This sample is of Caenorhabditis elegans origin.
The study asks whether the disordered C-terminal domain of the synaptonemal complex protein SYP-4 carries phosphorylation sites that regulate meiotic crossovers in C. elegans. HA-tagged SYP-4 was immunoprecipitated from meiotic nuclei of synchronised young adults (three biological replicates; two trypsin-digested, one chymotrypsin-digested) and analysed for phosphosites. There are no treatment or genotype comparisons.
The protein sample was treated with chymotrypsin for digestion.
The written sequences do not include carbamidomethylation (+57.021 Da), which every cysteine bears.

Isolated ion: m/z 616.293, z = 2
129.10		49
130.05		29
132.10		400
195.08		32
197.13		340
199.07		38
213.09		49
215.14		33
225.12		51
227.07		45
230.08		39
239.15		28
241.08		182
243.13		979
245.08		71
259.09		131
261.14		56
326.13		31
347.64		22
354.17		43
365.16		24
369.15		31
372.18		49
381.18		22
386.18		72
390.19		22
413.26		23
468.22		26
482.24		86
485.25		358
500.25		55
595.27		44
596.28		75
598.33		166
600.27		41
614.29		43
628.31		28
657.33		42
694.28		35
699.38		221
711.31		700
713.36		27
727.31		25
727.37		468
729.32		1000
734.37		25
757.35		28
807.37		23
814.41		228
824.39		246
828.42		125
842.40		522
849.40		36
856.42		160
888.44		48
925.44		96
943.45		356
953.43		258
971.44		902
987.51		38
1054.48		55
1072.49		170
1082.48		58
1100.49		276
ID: EDVRNDLEEL (secure, 99%)
Formula: C50H82N14O22
Calculated monoisotopic mass: 1230.5728 Da
Bonds covered: 8 of 9
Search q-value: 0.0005
Protein: Major facilitator superfamily (MFS) profile domain-containing protein (mct-2, Q9UAT3)
Residues: 256-265
Measured neutral mass: 1230.571 Da
Residues whose order the peaks leave open: E1-D2
Ions assigned: [(729.32, "b6"), (243.13, "y2-H2O"), (971.44, "b8"), (711.31, "b6-H2O"), (842.40, "b7"), (132.10, "y1"), (485.25, "internal DVRN"), (943.45, "a8"), (1100.49, "b9"), (953.43, "b8-H2O"), (824.39, "b7-H2O"), (814.41, "a7"), (241.08, "internal EE-H2O"), (1072.49, "a9"), (259.09, "internal EE"), (482.24, "b4-H2O"), (596.28, "b5-H2O"), (386.18, "internal RND"), (245.08, "b2"), (1082.48, "b9-H2O"), (261.14, "y2"), (500.25, "b4"), (372.18, "y3-H2O"), (888.44, "y7"), (227.07, "b2-H2O"), (614.29, "b5"), (230.08, "internal ND"), (987.51, "y8"), (326.13, "b3-H2O"), (365.16, "b6++"), (390.19, "y3")]